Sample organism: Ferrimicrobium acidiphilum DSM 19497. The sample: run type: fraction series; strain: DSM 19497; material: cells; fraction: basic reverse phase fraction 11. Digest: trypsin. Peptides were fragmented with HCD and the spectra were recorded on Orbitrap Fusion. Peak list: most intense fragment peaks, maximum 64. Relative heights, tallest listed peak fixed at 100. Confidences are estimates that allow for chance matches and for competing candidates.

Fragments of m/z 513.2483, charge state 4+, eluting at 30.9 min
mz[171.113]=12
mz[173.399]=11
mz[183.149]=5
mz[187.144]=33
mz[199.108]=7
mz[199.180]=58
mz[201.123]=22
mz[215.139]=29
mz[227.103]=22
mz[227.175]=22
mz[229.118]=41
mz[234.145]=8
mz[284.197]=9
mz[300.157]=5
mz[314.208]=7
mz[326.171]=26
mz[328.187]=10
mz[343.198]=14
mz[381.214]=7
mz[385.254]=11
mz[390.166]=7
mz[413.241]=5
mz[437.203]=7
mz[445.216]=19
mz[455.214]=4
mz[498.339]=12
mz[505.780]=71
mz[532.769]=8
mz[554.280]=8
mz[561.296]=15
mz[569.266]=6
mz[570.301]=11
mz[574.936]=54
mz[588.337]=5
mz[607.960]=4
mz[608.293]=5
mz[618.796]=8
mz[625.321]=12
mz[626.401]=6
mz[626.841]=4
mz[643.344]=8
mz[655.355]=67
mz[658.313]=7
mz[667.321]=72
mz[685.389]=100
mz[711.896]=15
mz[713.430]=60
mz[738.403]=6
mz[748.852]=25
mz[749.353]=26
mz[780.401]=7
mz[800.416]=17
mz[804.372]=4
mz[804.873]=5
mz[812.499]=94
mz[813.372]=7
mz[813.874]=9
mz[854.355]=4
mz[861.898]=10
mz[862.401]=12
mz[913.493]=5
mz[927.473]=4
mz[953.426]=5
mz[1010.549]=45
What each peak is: y2 +SK = 234.145 | y3 +F = 381.214 | y5 +YV = 643.344 | y6 +H = 780.401 | y7 +F = 927.473 | y8(2+) +H = 532.769 | y10(2+) +GD = 618.796 | y11(2+) +P = 667.321 | y11(3+) = 445.216 | y12(2+) +Y = 748.852 | y13(2+) +E = 813.372 | y14(2+) +P = 861.898 | y14(3+) = 574.936 | y15(3+) +V = 607.960 | b2 +VE = 229.118 | b3 +V = 328.187 | b5 +PE = 554.280 | y11-H2O(2+) = 658.313 | y13-H2O(2+) = 804.372 | a2 = 201.123 | EVP internal = 326.171 | PEY internal = 390.166 | EVPE internal = 455.214 | y15(3+)+i = 608.293 | y12(2+)+i = 749.353 | y13-H2O(2+)+i = 804.873 | y13(2+)+i = 813.874 | y14(2+)+i = 862.401
Best candidate: VEVPEYPGDHFHYVFSK
Confidence in the match: very strong, 99%
Also possible: n/a
Formula: C98H132N22O27
Precursor error: +0.4 ppm
Share of listed intensity explained: 34%
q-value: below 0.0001
Source protein: Malyl-CoA lyase (mcl1, A0A0D8FWP4)
Location: 179-195
Protein's organism: Ferrimicrobium acidiphilum
Observed mass: 2048.964 Da
Peptide ends: one end was not made by the enzyme
Order taken from the database: V1-E2, G8-D9, Y13-V14, S16-K17